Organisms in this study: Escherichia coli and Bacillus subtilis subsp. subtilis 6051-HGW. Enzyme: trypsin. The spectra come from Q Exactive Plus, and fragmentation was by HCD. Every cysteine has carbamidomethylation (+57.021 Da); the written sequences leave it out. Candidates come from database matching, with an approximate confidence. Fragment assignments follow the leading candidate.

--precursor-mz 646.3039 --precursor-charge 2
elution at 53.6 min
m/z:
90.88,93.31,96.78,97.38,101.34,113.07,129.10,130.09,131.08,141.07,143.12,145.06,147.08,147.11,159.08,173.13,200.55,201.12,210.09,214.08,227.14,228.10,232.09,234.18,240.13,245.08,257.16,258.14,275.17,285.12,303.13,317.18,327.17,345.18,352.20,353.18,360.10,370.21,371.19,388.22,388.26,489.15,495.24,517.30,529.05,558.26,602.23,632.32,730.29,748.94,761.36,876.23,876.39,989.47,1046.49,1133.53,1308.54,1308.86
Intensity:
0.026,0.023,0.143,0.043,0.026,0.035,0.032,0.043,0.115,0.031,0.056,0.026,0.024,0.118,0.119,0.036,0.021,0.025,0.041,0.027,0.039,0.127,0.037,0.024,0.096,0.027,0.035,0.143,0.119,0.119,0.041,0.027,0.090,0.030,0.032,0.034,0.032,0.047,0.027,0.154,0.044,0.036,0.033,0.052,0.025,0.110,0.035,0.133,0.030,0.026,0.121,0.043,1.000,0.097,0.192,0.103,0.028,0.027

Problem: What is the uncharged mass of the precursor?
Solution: The m/z less the proton mass (1.00728), all multiplied by 2, is 1290.593 Da.

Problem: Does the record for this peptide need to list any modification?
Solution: Yes, namely deamidation on N6.

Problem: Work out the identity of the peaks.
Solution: {"147.11": "y1", "275.17": "y2", "388.26": "y3", "517.30": "y4", "632.32": "y5", "761.36": "y6", "876.39": "y7", "989.47": "y8", "495.24": "y8^2+", "1046.49": "y9", "1133.53": "y10", "159.08": "b2", "303.13": "b4", "129.10": "y1-18", "130.09": "y1-17", "257.16": "y2-18", "258.14": "y2-17", "558.26": "y10-18^2+", "141.07": "b2-18", "228.10": "b3-18", "285.12": "b4-18", "131.08": "a2", "145.06": "internal SG", "214.08": "internal SSG-18", "232.09": "internal SSG", "245.08": "internal N(+0.98)E", "345.18": "internal SSGL", "353.18": "internal EIQ-18", "360.10": "internal N(+0.98)ED", "371.19": "internal EIQ", "489.15": "internal N(+0.98)EDE"}

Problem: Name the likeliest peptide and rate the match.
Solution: ASSGLN(+0.98)EDEIQK
Conf.: 0.99

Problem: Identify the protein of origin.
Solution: Chaperone protein DnaK (dnaK, P0A6Z0, Escherichia coli), residues 503 to 514.

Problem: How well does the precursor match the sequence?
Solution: Error in ppm: -0.5 (calculated m/z 646.3042).

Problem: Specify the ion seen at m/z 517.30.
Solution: The peak at m/z 517.30 is y4: the last 4 residues (EIQK), charge 1+.

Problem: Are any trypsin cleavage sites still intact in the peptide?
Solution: The peptide contains none.